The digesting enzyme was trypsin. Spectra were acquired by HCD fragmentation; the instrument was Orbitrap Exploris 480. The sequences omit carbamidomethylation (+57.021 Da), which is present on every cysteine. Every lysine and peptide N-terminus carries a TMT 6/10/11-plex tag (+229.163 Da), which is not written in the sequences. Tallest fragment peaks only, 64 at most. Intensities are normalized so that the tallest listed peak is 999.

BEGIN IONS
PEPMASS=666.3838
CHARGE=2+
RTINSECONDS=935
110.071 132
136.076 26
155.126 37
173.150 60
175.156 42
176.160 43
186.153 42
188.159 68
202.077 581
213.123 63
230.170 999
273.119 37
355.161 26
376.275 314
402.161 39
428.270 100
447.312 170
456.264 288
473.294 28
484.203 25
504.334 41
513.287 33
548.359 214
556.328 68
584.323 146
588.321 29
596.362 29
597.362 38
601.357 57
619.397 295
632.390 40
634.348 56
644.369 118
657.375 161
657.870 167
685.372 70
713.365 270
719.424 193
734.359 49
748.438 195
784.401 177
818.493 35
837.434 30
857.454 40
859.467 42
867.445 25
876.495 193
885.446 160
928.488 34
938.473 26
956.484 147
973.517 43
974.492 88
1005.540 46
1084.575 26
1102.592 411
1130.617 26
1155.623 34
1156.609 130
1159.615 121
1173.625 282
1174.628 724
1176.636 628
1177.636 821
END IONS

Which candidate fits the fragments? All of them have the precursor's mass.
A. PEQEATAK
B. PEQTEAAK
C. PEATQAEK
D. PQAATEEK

Candidate A.

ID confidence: very strong
What each peak is: [(376.275, "y1 +K"), (447.312, "y2 +A"), (548.359, "y3 +T"), (619.397, "y4 +A"), (748.438, "y5 +E"), (876.495, "y6 +Q"), (1005.540, "y7 +E"), (456.264, "b2 +PE"), (584.323, "b3 +Q"), (713.365, "b4 +E"), (784.401, "b5 +A"), (885.446, "b6 +T"), (956.484, "b7 +A"), (859.467, "y6-NH3"), (867.445, "b6-H2O"), (938.473, "b7-H2O"), (428.270, "a2"), (556.328, "a3"), (685.372, "a4"), (857.454, "a6"), (928.488, "a7"), (657.375, "prec-H2O^2"), (657.870, "prec-NH3^2"), (230.170, "intact tag")]